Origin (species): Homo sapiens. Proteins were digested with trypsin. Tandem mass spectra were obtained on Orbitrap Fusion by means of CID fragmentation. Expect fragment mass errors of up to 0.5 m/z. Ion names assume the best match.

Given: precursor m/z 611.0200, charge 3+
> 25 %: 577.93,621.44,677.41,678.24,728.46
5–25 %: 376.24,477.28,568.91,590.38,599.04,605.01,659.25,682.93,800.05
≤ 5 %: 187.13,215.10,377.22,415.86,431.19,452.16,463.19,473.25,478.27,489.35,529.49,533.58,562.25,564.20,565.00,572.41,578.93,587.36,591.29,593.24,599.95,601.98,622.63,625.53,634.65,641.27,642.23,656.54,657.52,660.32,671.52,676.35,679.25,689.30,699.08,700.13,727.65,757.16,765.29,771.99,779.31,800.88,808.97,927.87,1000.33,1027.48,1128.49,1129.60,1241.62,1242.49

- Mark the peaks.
  376.24: y1+
477.28: y2+
590.38: y3+
577.93: y8++
634.65: y9++
765.29: y11++
808.97: y12++
215.10: b2+
677.41: b6+
1128.49: b10+
565.00: b10++
1241.62: b11+
621.44: b11++
728.46: b13++
568.91: y8-H2O++
625.53: y9-H2O++
682.93: y10-H2O++
800.05: y12-H2O++
659.25: b6-H2O+
605.01: parent-H2O+++
377.22: y1+ M+1
478.27: y2+ M+1
591.29: y3+ M+1
660.32: b6-H2O+ M+1
678.24: b6+ M+1
1129.60: b10+ M+1
1242.49: b11+ M+1

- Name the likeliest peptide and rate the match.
  TISFDIPPQEILTK[TMT6plex], 99%

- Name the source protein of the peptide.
  Stomatin (STOM, P27105), residues 98 to 111.

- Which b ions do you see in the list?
  b2, b6, b10, b11 and b13.

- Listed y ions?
  y1, y2, y3, y8, y9, y11 and y12.